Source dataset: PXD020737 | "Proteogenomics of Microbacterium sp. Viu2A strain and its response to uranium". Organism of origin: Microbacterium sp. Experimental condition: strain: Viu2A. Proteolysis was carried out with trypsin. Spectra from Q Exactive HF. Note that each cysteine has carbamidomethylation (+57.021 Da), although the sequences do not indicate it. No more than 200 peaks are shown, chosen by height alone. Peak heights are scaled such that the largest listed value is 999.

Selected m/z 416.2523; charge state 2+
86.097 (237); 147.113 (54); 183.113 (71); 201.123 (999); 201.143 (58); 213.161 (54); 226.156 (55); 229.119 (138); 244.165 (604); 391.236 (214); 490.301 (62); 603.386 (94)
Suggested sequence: DIIVFPK (99%)
PTMs: none; Theoretical neutral mass: 830.4902 Da; Precursor error: -0.2 ppm; Bonds covered: 5 of 6; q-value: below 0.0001; Precursor neutral mass: 830.490 Da; Order taken from the database: D1-I2
Fragment annotation:
ion	m/z
L/I immonium	86.097
y1+	147.113
a2+	201.123
internal IV	213.161
y2-H2O+	226.156
b2+	229.119
y2+	244.165
y3+	391.236
y4+	490.301
y5+	603.386